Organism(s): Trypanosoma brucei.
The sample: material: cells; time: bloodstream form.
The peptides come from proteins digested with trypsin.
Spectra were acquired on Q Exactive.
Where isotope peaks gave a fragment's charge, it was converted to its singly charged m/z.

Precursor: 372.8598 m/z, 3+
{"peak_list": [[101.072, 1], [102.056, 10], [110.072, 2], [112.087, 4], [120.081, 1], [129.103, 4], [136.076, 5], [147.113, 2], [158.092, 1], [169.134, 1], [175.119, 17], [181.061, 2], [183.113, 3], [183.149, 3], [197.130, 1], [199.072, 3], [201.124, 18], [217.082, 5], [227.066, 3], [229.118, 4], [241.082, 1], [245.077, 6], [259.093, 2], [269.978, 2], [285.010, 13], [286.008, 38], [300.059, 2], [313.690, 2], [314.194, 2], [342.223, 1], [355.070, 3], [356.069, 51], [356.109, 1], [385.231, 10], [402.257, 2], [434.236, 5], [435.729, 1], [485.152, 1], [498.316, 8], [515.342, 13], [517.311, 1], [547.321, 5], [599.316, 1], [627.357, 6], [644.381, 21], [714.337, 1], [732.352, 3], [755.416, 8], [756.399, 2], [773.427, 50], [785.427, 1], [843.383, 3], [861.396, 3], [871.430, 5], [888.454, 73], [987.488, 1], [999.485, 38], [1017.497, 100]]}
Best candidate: VEDEELARR
How sure: 99%
Next best: nothing close
Formula: C45H77N15O18
Theoretical neutral mass: 1115.5571 Da
Precursor mass error: +0.4 ppm
Matched intensity: 71%
Protein: Cilia- and flagella-associated protein 36 (Tb10.70.1130, Q38B23)
Protein positions: 361-369
Species: Trypanosoma brucei
Neutral mass: 1115.558 Da
Residues the ladder does not order: A7-R8
Peak labels: 175.119 -> y(1); 402.257 -> y(3); 515.342 -> y(4); 644.381 -> y(5); 773.427 -> y(6); 888.454 -> y(7); 1017.497 -> y(8); 229.118 -> b(2); 158.092 -> y(1)-17; 314.194 -> y(2)-17; 385.231 -> y(3)-17; 498.316 -> y(4)-17; 627.357 -> y(5)-17; 313.690 -> y(5)-18(2+); 755.416 -> y(6)-18; 756.399 -> y(6)-17; 871.430 -> y(7)-17; 435.729 -> y(7)-18(2+); 999.485 -> y(8)-18; 201.124 -> a(2); 217.082 -> int(ED-28); 227.066 -> int(ED-18); 241.082 -> int(EE-18); 245.077 -> int(ED); 259.093 -> int(EE); 102.056 -> imm E; 112.087 -> imm R-17